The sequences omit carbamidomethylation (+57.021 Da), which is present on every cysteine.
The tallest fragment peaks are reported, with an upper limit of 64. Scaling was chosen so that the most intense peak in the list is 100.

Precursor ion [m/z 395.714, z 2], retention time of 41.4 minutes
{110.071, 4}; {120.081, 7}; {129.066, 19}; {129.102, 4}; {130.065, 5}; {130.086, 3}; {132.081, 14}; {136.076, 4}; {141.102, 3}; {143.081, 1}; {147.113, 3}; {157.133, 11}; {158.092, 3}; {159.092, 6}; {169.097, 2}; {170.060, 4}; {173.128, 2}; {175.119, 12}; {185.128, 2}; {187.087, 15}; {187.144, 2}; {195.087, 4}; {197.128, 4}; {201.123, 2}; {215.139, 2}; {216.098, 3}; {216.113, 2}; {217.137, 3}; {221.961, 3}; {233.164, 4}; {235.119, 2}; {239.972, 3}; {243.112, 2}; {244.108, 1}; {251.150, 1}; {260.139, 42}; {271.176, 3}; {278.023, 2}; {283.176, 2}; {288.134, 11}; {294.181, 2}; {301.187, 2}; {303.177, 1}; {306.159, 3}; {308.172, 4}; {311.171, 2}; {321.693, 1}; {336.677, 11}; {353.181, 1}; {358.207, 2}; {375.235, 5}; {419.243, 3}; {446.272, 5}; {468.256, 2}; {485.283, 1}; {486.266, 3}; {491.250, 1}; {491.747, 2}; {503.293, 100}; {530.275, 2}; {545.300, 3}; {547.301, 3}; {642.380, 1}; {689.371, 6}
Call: TWGASLR 99%
Bonds covered: 5 of 6
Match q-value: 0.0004
From protein: Predicted methyltransferase (A0A0F7SSV3)
Residues: 159-165
Organism: Phaffia rhodozyma
Precursor neutral mass: 789.413 Da
Order taken from the database: S5-L6
Peak assignments: [(129.07, "internal-GA"), (158.09, "y1-NH3+"), (159.09, "imm. W"), (173.13, "internal-SL-CO"), (175.12, "y1+"), (201.12, "internal-SL"), (216.10, "internal-GAS"), (216.11, "internal-WG-CO"), (244.11, "internal-WG"), (260.14, "a2+"), (271.18, "y2-NH3+"), (288.13, "b2+"), (336.68, "y6-NH3++"), (358.21, "y3-NH3+"), (375.24, "y3+"), (446.27, "y4+"), (485.28, "y5-H2O+"), (486.27, "y5-NH3+"), (503.29, "y5+"), (689.37, "y6+")]

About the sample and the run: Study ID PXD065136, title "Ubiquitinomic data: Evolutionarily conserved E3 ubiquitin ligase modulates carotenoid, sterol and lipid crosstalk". The origin of the sample is Phaffia rhodozyma. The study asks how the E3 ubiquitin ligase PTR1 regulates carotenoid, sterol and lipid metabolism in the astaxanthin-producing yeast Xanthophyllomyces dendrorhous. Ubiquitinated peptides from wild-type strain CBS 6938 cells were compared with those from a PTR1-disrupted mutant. The sample: strain: CBS 6938; genotype: wild type; material: cells; time: 12 h culture; extract: K-ε-GG ubiquitin remnant peptide enrichment. Digestion enzyme: trypsin. Which instrument and fragmentation? Q Exactive HF-X and HCD.